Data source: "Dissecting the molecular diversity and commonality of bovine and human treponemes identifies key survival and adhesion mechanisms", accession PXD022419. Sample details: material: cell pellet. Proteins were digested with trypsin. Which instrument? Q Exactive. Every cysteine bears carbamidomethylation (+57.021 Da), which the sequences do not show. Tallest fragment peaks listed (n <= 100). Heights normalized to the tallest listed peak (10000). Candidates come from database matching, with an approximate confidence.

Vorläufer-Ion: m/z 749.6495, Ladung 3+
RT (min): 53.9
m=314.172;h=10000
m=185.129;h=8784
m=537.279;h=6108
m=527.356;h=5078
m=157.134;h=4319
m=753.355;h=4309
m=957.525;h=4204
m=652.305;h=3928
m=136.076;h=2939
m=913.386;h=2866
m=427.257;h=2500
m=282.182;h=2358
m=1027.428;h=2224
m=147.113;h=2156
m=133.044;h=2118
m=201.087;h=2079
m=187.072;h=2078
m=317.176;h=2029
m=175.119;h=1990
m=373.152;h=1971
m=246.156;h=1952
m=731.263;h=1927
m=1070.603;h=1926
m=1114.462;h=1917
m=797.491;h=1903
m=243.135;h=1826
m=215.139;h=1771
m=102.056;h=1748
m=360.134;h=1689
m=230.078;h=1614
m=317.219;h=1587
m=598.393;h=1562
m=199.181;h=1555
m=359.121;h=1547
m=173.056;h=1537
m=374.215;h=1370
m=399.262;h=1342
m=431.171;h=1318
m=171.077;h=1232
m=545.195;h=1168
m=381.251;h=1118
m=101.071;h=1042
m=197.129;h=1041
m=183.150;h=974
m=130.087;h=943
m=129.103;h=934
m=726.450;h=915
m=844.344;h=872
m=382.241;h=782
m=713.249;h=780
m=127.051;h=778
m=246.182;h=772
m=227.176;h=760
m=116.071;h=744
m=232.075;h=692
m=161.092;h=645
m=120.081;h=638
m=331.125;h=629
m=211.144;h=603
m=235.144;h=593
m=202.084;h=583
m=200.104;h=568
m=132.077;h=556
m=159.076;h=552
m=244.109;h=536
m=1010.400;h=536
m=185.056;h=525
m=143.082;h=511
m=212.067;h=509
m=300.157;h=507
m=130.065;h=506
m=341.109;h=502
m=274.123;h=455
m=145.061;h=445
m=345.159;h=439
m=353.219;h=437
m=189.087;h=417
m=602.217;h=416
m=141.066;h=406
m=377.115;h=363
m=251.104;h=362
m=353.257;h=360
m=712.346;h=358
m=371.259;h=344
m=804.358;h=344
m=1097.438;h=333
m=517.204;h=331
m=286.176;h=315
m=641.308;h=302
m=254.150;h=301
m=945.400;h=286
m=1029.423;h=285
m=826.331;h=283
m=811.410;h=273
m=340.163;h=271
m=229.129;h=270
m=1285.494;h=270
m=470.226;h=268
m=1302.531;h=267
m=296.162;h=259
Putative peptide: N(deam)GGEWGEITSTSNCTDYQAR, very strong, 98%
Modifications: deamidation on N1 | Molecular formula: C91H135N27O38S | Precursor error: +3.8 ppm | Bonds covered: 17 of 19 | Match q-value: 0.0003 | Neutral mass: 2245.927 Da
Peak identities:
175.119  y1
246.156  y2
374.215  y3
537.279  y4
652.305  y5
753.355  y6
913.386  y7
1027.428  y8
1114.462  y9
1302.531  y11
173.056  b2
230.078  b3
359.121  b4
545.195  b5
602.217  b6
731.263  b7
844.344  b8
945.400  b9
229.129  y2-NH3
1010.400  y8-NH3
1097.438  y9-NH3
1029.423  y18-NH3^2
212.067  b3-H2O
341.109  b4-H2O
713.249  b7-H2O
826.331  b8-H2O
145.061  a2
202.084  a3
331.125  a4
517.204  a5
300.157  GEI internal
373.152  GEW internal
377.115  CTD internal
101.071  Imm-Q
102.056  Imm-E
133.044  Imm-C(cam)
136.076  Imm-Y